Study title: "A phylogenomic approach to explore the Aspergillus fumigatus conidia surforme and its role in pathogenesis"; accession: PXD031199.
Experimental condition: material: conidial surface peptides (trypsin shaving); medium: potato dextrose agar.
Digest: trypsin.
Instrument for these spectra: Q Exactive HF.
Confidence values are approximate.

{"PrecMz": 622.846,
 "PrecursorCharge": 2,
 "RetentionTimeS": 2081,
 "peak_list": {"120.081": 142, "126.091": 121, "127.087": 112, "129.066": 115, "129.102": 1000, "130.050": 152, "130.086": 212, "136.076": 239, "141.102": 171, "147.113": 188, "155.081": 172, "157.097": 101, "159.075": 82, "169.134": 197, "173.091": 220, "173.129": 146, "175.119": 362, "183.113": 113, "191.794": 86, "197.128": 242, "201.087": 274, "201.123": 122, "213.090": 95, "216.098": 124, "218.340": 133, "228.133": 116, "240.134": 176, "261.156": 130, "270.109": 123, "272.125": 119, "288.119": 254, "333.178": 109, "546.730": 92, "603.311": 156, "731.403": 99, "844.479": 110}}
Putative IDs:
1) AESLLKAAQGEK - 99%
PTMs: none
Explained intensity: 43%
Bonds covered: 7 of 11
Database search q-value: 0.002
Precursor neutral mass: 1243.677 Da
Matched peaks: y_1-18 = 129.102 | b_2 = 201.087 | b_3 = 288.119 | a_2 = 173.091 | y_1-17 = 130.086 | y_1 = 147.113 | y_6 = 603.311 | b_3-18 = 270.109 | y_8 = 844.479 | y_3 = 333.178 | y_7 = 731.403